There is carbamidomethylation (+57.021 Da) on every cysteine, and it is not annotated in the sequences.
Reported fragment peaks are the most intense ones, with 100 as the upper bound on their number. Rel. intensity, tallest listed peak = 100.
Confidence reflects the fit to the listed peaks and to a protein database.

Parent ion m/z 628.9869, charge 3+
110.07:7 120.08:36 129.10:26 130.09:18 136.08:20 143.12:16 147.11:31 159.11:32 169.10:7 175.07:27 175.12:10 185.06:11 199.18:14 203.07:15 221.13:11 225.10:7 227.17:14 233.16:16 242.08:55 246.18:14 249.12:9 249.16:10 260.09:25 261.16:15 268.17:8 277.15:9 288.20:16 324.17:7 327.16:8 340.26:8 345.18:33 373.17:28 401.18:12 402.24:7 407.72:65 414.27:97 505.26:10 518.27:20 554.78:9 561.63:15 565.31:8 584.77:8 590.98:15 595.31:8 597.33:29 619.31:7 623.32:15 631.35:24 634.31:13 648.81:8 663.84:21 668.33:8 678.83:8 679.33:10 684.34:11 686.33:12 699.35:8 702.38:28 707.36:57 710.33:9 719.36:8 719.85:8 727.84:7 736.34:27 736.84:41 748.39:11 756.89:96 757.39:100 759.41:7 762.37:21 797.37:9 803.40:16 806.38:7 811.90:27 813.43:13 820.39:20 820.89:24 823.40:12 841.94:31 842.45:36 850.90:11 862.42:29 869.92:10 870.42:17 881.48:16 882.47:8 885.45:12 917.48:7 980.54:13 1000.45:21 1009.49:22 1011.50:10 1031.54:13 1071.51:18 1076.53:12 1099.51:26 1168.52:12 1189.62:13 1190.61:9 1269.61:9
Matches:
1. DSGIVSHLFDERDPAVK [very strong, 99%]
Modifications: none
Theoretical neutral mass: 1883.9377 Da
Mass error: +0.6 ppm
Cleavages seen: 13 of 16
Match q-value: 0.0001
Measured neutral mass: 1883.939 Da
Annotated peaks: {"y(1) +K": 147.11, "y(2) +V": 246.18, "y(3)^2 +A": 159.11, "y(4) +P": 414.27, "y(7)^2 +ERD": 407.72, "y(9) +FD": 1076.53, "y(10) +L": 1189.62, "y(10)^2": 595.31, "y(11)^2 +H": 663.84, "y(12)^2 +S": 707.36, "y(13)^2 +V": 756.89, "y(14)^2 +I": 813.43, "y(15)^2 +G": 841.94, "y(15)^3": 561.63, "b(2) +DS": 203.07, "b(3) +G": 260.09, "b(4) +I": 373.17, "b(10)": 1071.51, "b(12)^2 +ER": 678.83, "b(13)^2 +D": 736.34, "b(15)^2 +PA": 820.39, "b(16)^2 +V": 869.92, "y(1)-18": 129.10, "y(1)-17": 130.09, "b(2)-18": 185.06, "b(3)-18": 242.08, "a(2)": 175.07, "a(4)": 345.18, "PA internal": 169.10, "SH internal": 225.10, "LF-28 internal": 233.16, "LF internal": 261.16, "PAV internal": 268.17, "VSH internal": 324.17, "DER internal": 401.18, "Imm-H": 110.07, "Imm-F": 120.08, "b(12)^2+i": 679.33, "b(13)^2+i": 736.84, "y(13)^2+i": 757.39, "b(15)^2+i": 820.89, "y(15)^2+i": 842.45, "b(16)^2+i": 870.42}

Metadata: Protein cleavage by trypsin. Instrument and fragmentation method: LTQ Orbitrap, HCD.